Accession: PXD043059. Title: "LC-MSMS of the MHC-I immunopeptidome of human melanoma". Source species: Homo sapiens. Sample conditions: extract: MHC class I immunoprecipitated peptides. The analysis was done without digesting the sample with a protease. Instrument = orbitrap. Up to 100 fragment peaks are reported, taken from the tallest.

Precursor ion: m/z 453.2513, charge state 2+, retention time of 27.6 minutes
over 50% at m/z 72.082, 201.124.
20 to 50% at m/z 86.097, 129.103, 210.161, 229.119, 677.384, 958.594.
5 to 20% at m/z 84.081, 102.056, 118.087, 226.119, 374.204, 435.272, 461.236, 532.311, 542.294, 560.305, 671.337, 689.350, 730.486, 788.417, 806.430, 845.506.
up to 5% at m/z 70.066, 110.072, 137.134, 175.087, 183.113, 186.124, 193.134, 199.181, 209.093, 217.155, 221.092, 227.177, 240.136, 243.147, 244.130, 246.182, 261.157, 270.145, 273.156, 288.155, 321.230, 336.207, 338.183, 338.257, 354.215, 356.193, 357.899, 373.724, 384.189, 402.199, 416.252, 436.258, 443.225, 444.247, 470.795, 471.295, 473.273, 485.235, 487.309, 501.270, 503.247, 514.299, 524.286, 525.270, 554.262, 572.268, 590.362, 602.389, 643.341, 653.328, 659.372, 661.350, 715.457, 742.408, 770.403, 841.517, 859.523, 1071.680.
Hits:
1) VESGKTSVV, very strong, 99%
Molecular formula: C38H68N10O15 | Theoretical neutral mass: 904.4866 Da | Precursor mass error: +1.6 ppm | Explained intensity: 53% | Bonds covered: 5 of 8 | Protein's organism: Homo sapiens
Ions assigned: Imm-V at 72.082, Imm-K-17 at 84.081, Imm-E at 102.056, y1 at 118.087, int(GK) at 186.124, a2 at 201.124, y2 at 217.155, b2 at 229.119, int(SGK) at 273.156, a3 at 288.155, int(SGKT) at 374.204, int(ESGK) at 402.199, int(KTSV) at 416.252, parent-18(2+) at 444.247, a5 at 473.273, b5 at 501.270, y7-18 at 659.372, a7 at 661.350, b7-18 at 671.337, y7 at 677.384, b7 at 689.350, b8-18 at 770.403, b8 at 788.417, y8 at 806.430